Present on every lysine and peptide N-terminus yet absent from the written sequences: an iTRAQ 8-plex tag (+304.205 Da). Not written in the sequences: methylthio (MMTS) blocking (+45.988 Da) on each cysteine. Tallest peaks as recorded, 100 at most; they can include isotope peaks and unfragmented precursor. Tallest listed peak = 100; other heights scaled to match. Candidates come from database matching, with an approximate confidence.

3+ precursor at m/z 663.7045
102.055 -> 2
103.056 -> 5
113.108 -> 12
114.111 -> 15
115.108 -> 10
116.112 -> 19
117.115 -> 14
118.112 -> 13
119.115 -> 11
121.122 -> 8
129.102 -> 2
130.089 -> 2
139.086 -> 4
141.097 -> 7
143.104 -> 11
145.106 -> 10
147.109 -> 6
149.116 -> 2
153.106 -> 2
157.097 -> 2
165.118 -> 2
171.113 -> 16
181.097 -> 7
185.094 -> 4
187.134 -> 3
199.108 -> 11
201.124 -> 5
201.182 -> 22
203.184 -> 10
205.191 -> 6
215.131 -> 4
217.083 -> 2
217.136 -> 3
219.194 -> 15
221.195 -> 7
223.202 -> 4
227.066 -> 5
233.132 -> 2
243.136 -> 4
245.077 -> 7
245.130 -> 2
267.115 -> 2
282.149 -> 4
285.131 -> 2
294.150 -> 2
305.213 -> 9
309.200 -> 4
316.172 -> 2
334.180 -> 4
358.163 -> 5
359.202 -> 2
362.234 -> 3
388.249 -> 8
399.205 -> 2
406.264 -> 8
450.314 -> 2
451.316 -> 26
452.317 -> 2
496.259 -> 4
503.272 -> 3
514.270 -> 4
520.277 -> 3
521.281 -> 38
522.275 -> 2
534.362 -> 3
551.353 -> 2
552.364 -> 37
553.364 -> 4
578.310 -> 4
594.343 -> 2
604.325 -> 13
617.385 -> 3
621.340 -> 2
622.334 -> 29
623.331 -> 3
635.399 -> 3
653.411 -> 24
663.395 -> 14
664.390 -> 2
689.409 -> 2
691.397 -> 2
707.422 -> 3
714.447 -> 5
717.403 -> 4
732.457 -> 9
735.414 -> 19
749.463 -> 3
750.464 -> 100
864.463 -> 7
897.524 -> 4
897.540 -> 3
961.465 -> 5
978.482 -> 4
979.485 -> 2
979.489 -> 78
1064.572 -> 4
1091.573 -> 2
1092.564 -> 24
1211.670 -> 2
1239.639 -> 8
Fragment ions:
ion	m/z
y1 +K	451.316
y2 +T	552.364
y3 +T	653.411
y4 +P	750.464
y5 +F	897.540
b1 +T	406.264
b2 +D	521.281
b3 +T	622.334
b4 +L	735.414
b5 +E	864.463
b6 +D	979.489
b7 +L	1092.564
b8 +F	1239.639
y2-H2O	534.362
y3-H2O	635.399
y4-H2O	732.457
b2-H2O	503.272
b3-H2O	604.325
b4-H2O	717.403
b6-H2O	961.465
a3	594.343
a4	707.422
a7	1064.572
PT-CO internal	171.113
PT-H2O internal	181.097
PT internal	199.108
DT internal	217.083
ED-H2O internal	227.066
ED internal	245.077
FP internal	245.130
imm. E	102.055
cleaved tag	305.213
reporter ion	113.108
reporter ion	114.111
reporter ion	115.108
reporter ion	116.112
reporter ion	117.115
reporter ion	118.112
reporter ion	119.115
reporter ion	121.122
y1 iso1	452.317
y2 iso1	553.364
Match: TDTLEDLFPTTK, probability 0.99
Modified residues: only the fixed ones; Theoretical neutral mass: 1988.0927 Da; Matched intensity: 71%; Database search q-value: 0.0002; Protein match: X-ray repair cross-complementing protein 5 (XRCC5, P13010); Stretches of unproven order: none

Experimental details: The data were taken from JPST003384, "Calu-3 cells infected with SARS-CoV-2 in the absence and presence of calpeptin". Species of origin: Homo sapiens. The sample: strain: Calu-3; material: cells. Protease: trypsin. Instrument | TripleTOF 5600.